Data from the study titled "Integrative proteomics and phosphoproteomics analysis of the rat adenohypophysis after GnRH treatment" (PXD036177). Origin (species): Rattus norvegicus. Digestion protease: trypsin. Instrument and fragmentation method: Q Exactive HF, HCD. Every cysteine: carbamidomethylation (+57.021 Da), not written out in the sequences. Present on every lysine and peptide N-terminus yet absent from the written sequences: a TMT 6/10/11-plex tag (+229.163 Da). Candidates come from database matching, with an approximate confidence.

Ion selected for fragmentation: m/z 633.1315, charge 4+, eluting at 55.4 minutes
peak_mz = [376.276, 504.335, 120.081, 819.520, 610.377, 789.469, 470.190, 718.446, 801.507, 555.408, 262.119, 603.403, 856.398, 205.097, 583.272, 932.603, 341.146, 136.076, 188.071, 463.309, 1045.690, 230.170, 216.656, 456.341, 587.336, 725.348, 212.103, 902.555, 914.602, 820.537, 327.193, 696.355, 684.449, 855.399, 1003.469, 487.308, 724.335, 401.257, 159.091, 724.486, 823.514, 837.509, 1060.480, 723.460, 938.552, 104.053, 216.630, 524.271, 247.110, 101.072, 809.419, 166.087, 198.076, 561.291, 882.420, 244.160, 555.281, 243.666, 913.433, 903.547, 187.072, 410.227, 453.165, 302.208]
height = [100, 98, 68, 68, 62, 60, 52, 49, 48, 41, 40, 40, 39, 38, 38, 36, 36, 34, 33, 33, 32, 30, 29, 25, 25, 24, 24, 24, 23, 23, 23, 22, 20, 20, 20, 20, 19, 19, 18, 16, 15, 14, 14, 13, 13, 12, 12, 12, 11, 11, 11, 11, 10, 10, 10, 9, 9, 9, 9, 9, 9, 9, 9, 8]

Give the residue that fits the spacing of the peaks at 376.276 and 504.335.
Peak-to-peak difference 128.059; matches glutamine (Q), residue mass 128.059.

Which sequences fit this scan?
1. LIVYTILPNEELIADVQK | 99%

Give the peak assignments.
376.276 = y1, 504.335 = y2, 819.520 = b5, 789.469 = y5, 470.190 = int(PNEE), 801.507 = b5-H2O, 555.408 = b3, 603.403 = y3, 583.272 = int(PNEEL), 932.603 = b6, 341.146 = int(PNE), 136.076 = Y immonium, 1045.690 = b7, 230.170 = tag ion, 456.341 = b2, 902.555 = y6, 914.602 = b6-H2O, 696.355 = int(PNEELI), 487.308 = y2-NH3, 101.072 = Q immonium, 244.160 = y2-NH3++, 302.208 = y3++

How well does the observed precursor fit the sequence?
The mass error is +3.9 ppm, as the calculated m/z is 633.1291.

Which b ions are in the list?
b2, b3, b5, b6 and b7.

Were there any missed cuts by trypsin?
None present.